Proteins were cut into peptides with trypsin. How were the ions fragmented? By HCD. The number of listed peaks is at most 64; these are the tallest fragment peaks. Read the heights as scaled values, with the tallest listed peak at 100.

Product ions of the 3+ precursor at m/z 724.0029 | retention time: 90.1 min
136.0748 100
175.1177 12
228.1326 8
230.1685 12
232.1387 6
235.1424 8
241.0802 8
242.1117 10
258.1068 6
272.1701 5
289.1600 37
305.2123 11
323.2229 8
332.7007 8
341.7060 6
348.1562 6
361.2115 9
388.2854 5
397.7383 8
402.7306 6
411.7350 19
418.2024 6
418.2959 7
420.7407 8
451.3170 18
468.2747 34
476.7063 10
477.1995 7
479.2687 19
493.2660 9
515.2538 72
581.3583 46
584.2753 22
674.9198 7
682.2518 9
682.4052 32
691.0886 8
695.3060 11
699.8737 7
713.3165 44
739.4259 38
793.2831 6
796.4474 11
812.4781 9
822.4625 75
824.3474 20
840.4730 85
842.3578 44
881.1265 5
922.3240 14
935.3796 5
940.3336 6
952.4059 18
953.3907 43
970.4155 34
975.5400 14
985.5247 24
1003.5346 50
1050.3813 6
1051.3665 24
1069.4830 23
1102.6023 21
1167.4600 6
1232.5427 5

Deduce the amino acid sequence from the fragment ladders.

The precursor's neutral mass is 2168.987 Da, given m/z 724.0029 and charge 3+.

y-ion ladder, read starting at the C-terminus, from H2O plus a proton (19.018):
y1 175.1177: +156.0999 = R
y2 232.1387: +57.0210 = G
y3 289.1600: +57.0213 = G
y4 418.2024: +129.0424 = E
y5 515.2538: +97.0514 = P
y6 682.2518: +166.9980 = S(+79.97)
y8 940.3336: +258.0818 = perhaps E + E
y10 1167.4600: +227.1264 = a mass that would fit A + R, or L/I + N, or Q + V
Last y ion to whole peptide (MH+): 1002.53 = an open gap

The b-ion series, read from the N-terminus, with a start of 1.007 (one proton):
b1 468.2747: +467.2674 = Y with the terminal +304.21
b2 581.3583: +113.0836 = L/I
b3 682.4052: +101.0469 = T
b4 739.4259: +57.0207 = G
b5 840.4730: +101.0471 = T
b6 1003.5346: +163.0616 = Y
b7 1102.6023: +99.0677 = V

The complement of y 940.3336 lies 128.07 from b 1102.6023: Q

These singly charged ions give only part of the sequence: [TMTpro]-YLTGTYVQ{258.0818}S[Phospho]PEGGR. I and L are not distinguished.

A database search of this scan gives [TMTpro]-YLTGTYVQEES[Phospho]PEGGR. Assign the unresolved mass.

258.0818 = EE (calculated 258.085)
Whole peptide: calculated 2168.995 Da, measured 2168.987.

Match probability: 0.99
Assigned peaks: 175.12 [y1]; 232.14 [y2]; 289.16 [y3]; 418.20 [y4]; 515.25 [y5]; 682.25 [y6]; 940.33 [y8]; 1167.46 [y10]; 468.27 [b1]; 581.36 [b2]; 682.41 [b3]; 739.43 [b4]; 840.47 [b5]; 1003.53 [b6]; 1102.60 [b7]; 584.28 [y6-H3PO4]; 713.32 [y7-H3PO4]; 793.28 [y7-H2O]; 842.36 [y8-H3PO4]; 922.32 [y8-H2O]; 970.42 [y9-H3PO4]; 1050.38 [y9-H2O]; 1051.37 [y9-NH3]; 1069.48 [y10-H3PO4]; 1232.54 [y11-H3PO4]; 822.46 [b5-H2O]; 985.52 [b6-H2O]; 812.48 [a5]; 975.54 [a6]; 228.13 [internal VQ]; 258.11 [internal QE]; 136.07 [immonium Y]; 305.21 [tag ion]